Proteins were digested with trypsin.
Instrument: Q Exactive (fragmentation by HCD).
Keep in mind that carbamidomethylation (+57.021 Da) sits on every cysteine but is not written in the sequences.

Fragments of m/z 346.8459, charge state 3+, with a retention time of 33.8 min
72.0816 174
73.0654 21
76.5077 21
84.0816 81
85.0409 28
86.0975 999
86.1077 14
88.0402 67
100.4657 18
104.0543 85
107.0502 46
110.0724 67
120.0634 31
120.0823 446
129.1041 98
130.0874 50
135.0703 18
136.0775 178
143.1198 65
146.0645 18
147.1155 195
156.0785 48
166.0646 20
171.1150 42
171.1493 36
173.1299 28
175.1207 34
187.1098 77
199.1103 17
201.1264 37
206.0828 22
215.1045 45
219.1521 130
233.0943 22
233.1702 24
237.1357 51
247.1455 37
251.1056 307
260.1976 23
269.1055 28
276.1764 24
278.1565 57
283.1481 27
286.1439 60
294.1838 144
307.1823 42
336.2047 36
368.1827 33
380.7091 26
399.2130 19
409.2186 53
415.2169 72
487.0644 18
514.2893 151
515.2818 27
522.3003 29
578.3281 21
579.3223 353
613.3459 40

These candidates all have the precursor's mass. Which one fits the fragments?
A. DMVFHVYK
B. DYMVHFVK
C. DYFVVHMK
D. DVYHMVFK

Answer: C
Counting the matched b and y ions gives 1 for A, 2 for B, 7 for C and 3 for D.

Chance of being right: 0.99
Fragment annotation: [(72.0816, "imm V"), (84.0816, "imm K-NH3"), (88.0402, "a1"), (104.0543, "imm M"), (110.0724, "imm H"), (120.0823, "imm F"), (129.1041, "y1-H2O"), (130.0874, "y1-NH3"), (136.0775, "imm Y"), (147.1155, "y1"), (251.1056, "a2"), (278.1565, "y2"), (307.1823, "y5++"), (336.2047, "int. VVH"), (380.7091, "y6++"), (415.2169, "y3"), (514.2893, "y4"), (613.3459, "y5")]